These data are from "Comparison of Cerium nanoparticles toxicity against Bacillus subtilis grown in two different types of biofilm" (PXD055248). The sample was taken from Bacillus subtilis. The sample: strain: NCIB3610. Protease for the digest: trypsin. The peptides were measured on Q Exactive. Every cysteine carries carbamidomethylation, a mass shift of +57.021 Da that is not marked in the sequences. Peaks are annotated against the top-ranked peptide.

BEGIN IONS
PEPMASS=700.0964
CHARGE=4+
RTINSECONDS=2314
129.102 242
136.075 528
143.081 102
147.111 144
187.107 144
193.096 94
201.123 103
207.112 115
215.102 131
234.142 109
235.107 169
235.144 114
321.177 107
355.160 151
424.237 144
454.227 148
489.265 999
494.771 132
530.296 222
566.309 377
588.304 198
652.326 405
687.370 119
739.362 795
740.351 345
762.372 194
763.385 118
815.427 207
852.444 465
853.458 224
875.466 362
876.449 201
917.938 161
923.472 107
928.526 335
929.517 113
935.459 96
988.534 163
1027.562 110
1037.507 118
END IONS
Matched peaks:
* 147.111 = y1
* 234.142 = y2
* 321.177 = y3
* 489.265 = y5
* 652.326 = y6
* 739.362 = y7
* 852.444 = y8
* 923.472 = y9
* 1037.507 = y10
* 235.107 = b2
* 762.372 = b7
* 875.466 = b8
* 988.534 = b9
* 494.771 = b9^2
* 530.296 = b10^2
* 129.102 = y1-H2O
* 207.112 = a2
* 143.081 = int. AA
* 201.123 = int. LS
* 136.075 = immonium Y
Putative peptide: YAADKNVLIAAASGNDGENALSYPASSK
Assignment confidence: 99%
Formula: C120H189N33O44
Calculated mass: 2796.3566 Da
Error: -0.0 ppm
Share of listed intensity explained: 61%
Backbone bonds with an ion: 14 of 27
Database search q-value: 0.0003
From protein: Cell wall-associated protease (wprA, P54423)
Location: 574-601
Order not fixed by the main ion series: Y1-A2, A3-V7, A11-E18, P24-A25